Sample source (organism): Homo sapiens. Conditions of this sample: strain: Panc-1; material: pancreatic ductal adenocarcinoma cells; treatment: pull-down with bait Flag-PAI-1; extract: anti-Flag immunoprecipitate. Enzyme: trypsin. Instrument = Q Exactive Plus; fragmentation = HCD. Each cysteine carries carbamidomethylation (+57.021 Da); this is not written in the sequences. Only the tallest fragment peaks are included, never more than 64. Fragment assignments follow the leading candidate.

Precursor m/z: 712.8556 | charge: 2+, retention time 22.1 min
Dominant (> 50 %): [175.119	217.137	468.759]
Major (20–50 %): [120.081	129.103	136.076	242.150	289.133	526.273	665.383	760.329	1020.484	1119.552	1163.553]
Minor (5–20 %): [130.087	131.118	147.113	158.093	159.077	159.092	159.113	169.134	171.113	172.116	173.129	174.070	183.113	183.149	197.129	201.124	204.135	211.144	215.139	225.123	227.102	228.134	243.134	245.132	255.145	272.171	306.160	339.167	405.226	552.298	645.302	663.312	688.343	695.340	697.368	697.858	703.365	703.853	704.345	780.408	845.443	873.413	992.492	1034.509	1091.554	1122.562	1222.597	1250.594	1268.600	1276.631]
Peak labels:
175.119 → y1+
306.160 → y2+
405.226 → y3+
552.298 → y4+
665.383 → y5+
780.408 → y6+
468.759 → y7++
526.273 → y8++
245.132 → b2+
645.302 → b5+
760.329 → b6+
873.413 → b7+
1020.484 → b8+
1119.552 → b9+
1250.594 → b10+
158.093 → y1-NH3+
289.133 → y2-NH3+
1034.509 → y8-NH3+
1163.553 → y9-NH3+
1276.631 → y10-NH3+
217.137 → a2+
992.492 → a8+
1091.554 → a9+
1222.597 → a10+
703.853 → precursor-H2O++
704.345 → precursor-NH3++
215.139 → int LE-CO
225.123 → int LE-H2O
243.134 → int LE
120.081 → Imm-F
Top hit: MLEDRDLFVMR
Assignment confidence: almost certain, 99%
PTMs: none; Elemental formula: C61H101N17O18S2; Calculated mass: 1423.6952 Da; Precursor mass error: +1.0 ppm; Matched intensity: 64%; Cleavages seen: 9 of 10; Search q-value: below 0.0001; Source protein: Eukaryotic translation initiation factor 3 subunit A (EIF3A, Q14152); Organism: Homo sapiens; Residues whose order the peaks leave open: M1-L2